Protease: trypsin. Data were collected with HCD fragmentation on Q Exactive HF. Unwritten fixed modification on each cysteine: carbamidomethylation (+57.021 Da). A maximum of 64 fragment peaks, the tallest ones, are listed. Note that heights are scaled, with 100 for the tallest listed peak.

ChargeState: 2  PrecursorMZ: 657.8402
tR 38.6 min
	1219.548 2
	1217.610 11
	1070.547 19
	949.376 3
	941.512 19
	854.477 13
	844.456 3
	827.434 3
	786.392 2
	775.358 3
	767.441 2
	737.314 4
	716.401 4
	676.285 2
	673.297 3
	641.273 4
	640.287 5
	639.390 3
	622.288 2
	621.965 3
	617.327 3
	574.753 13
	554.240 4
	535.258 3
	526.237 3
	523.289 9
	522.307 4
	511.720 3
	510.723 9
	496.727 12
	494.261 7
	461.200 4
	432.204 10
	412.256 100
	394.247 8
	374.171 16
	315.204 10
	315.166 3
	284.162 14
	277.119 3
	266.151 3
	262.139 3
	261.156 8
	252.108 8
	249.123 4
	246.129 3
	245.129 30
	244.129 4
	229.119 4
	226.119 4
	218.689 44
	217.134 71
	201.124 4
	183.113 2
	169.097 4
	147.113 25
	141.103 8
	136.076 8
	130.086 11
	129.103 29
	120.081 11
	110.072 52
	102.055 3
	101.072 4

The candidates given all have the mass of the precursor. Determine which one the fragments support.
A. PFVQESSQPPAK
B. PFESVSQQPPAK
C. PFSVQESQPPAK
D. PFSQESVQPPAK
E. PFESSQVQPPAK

Answer: E
Number of matched b and y ions: 7 for A, 11 for B, 7 for C, 9 for D and 14 for E.

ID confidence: firm
Explained peaks:
412.256,y4
217.134,a2
245.129,b2
129.103,y1-H2O
147.113,y1
1070.547,y10
941.512,y9
374.171,b3
854.477,y8
120.081,imm(F)
130.086,y1-NH3
1217.610,y11
315.204,y3
523.289,y5-NH3
394.247,y4-H2O
141.103,internal PA-CO
226.119,internal QP
249.123,internal FE-CO
461.200,b4
201.124,y2-NH3
101.072,imm(Q)
169.097,internal PA
277.119,internal FE
266.151,internal PPA
639.390,y6
102.055,imm(E)
775.358,b7
315.166,internal SQV
767.441,y7
676.285,b6